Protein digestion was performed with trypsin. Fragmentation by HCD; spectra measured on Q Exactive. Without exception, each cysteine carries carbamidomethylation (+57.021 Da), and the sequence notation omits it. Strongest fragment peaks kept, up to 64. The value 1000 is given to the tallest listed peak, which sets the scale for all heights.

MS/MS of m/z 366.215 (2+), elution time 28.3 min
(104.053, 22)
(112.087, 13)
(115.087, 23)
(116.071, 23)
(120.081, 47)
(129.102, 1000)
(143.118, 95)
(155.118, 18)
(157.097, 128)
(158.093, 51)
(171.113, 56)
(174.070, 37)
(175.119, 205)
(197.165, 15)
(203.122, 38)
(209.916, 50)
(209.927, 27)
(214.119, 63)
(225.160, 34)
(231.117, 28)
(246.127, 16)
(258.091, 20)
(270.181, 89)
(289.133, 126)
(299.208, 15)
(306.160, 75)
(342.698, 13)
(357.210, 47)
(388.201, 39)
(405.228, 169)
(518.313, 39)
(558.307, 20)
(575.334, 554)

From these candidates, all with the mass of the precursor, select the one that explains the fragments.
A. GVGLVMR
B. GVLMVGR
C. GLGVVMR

The answer is A, GVGLVMR.

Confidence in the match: 0.99
Peak identities: 104.053 immonium M, 112.087 immonium R-17, 129.102 a_2, 143.118 int GL-28, 157.097 b_2, 158.093 y_1-17, 171.113 int GL, 175.119 y_1, 203.122 int VM-28, 214.119 b_3, 231.117 int VM, 270.181 int VGL, 289.133 y_2-17, 306.160 y_2, 357.210 precursor-18^2, 388.201 y_3-17, 405.228 y_3, 518.313 y_4, 558.307 y_5-17, 575.334 y_5